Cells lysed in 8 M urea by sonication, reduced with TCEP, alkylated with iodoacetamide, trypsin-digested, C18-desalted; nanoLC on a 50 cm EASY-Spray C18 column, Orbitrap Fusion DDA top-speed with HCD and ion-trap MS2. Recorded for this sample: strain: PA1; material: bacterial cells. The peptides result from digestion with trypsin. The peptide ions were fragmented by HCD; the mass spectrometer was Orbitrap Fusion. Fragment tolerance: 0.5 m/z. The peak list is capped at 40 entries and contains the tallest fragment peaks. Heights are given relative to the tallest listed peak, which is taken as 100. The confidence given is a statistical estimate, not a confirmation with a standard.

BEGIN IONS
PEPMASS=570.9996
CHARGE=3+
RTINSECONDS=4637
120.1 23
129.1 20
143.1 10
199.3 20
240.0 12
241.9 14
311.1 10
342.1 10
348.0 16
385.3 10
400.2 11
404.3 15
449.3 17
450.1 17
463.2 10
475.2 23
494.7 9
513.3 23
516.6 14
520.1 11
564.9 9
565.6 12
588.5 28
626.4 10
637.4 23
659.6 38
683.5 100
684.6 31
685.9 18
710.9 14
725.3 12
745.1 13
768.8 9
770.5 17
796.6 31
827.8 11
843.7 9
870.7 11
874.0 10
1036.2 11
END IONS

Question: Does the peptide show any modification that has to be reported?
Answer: Negative.

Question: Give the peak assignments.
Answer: y4 404.3 | y5 475.2 | y6 588.5 | y7 659.6 | b3++ 143.1 | b4 400.2 | b5 513.3 | b6 626.4 | b8 796.6 | b9++ 463.2 | y8-NH3 770.5 | y1-H2O or a1 129.1

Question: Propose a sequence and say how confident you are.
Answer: RGADILGIQQAIAGSLK, probability 99%

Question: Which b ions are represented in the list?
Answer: b3, b4, b5, b6, b8 and b9.

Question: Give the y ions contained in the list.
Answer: y4, y5, y6 and y7.